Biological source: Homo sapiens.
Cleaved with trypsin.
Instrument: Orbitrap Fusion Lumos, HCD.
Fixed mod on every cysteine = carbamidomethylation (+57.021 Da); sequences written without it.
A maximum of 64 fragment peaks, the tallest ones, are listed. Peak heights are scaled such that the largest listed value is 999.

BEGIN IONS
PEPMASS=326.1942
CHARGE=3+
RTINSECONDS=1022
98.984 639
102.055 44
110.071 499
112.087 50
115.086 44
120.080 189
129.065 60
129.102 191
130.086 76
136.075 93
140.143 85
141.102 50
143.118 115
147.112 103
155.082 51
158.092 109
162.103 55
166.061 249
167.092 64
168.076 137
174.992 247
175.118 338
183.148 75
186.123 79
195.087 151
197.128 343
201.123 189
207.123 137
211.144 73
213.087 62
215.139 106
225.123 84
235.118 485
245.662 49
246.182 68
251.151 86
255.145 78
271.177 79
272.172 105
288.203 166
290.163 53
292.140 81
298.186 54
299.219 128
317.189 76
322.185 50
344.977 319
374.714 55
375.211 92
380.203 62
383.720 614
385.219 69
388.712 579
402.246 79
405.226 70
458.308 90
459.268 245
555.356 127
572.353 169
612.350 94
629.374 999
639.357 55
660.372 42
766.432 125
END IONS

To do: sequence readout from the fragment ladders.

For precursor m/z 326.1942 and charge 3+: neutral mass 975.561 Da.

The y series is read from the C-terminus and starts from water plus a proton (19.018):
y1 175.118: +156.100 = R
y2 288.203: +113.085 = L/I
y3 402.246: +114.043 = N
y4 459.268: +57.022 = G
y5 572.353: +113.085 = L/I
y6 629.374: +57.021 = G
y7 766.432: +137.058 = H
From the final y ion to the whole peptide (MH+): 210.14 = a mass that would fit L/I + P

The b ions, taken from the N-terminus, build up from a proton (1.007):
b2 211.144: +210.137 = a mass that would fit L/I + P
b4 405.226: +194.082 = a mass that would fit G + H

Combined: {210.137}HGLGNLR. These steps give only the mass of each gap. I and L are not distinguished.

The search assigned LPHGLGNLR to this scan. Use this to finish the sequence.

LP weighs 210.137, for the gap of 210.137.
Total: 975.561 Da calculated, 975.561 Da from the precursor.

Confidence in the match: confident
Labelled peaks: 629.37 (y6); 383.72 (y7 2+); 110.07 (Imm-H); 175.12 (y1); 459.27 (y4); 572.35 (y5); 288.20 (y2); 766.43 (y7); 158.09 (y1-NH3); 612.35 (y6-NH3); 375.21 (y7-NH3 2+); 292.14 (internal-PHG); 271.18 (y2-NH3); 402.25 (y3); 183.15 (a2); 211.14 (b2); 405.23 (b4); 385.22 (y3-NH3); 112.09 (Imm-R-NH3)